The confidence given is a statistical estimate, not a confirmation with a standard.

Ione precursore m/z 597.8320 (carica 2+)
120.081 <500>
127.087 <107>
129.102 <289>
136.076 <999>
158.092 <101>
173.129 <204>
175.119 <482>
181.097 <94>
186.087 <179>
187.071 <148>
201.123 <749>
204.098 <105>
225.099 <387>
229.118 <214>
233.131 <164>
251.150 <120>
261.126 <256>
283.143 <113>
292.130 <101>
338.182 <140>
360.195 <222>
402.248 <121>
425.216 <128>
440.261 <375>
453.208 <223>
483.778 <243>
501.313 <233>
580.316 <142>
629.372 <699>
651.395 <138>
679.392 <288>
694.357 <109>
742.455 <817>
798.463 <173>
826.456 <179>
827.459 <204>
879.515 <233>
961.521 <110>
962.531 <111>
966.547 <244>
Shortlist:
#1 DLSHLQVQVR [0.99]
Molecular formula: C51H87N17O16
Precursor error: -1.9 ppm
Share of listed intensity explained: 54%
From protein: Uncharacterized protein (PTSG_05385, F2UA97)
Organism: Salpingoeca rosetta
Stretches of unproven order: D1-L2, Q8-V9
Ions assigned:
120.081 <500> <unknown>
127.087 <107> <unknown>
129.102 <289> <unknown>
136.076 <999> <unknown>
158.092 <101> <y1-NH3>
173.129 <204> <unknown>
175.119 <482> <y1>
181.097 <94> <unknown>
186.087 <179> <unknown>
187.071 <148> <unknown>
201.123 <749> <a2>
204.098 <105> <unknown>
225.099 <387> <int(SH)>
229.118 <214> <b2>
233.131 <164> <unknown>
251.150 <120> <int(HL)>
261.126 <256> <unknown>
283.143 <113> <unknown>
292.130 <101> <unknown>
338.182 <140> <int(LSH)>
360.195 <222> <unknown>
402.248 <121> <y3>
425.216 <128> <a4>
440.261 <375> <y7^2+>
453.208 <223> <b4>
483.778 <243> <y8^2+>
501.313 <233> <y4>
580.316 <142> <unknown>
629.372 <699> <y5>
651.395 <138> <unknown>
679.392 <288> <unknown>
694.357 <109> <b6>
742.455 <817> <y6>
798.463 <173> <unknown>
826.456 <179> <unknown>
827.459 <204> <unknown>
879.515 <233> <y7>
961.521 <110> <unknown>
962.531 <111> <unknown>
966.547 <244> <y8>

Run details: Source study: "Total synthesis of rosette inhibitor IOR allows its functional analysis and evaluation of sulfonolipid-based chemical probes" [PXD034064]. Protease for the digest: trypsin.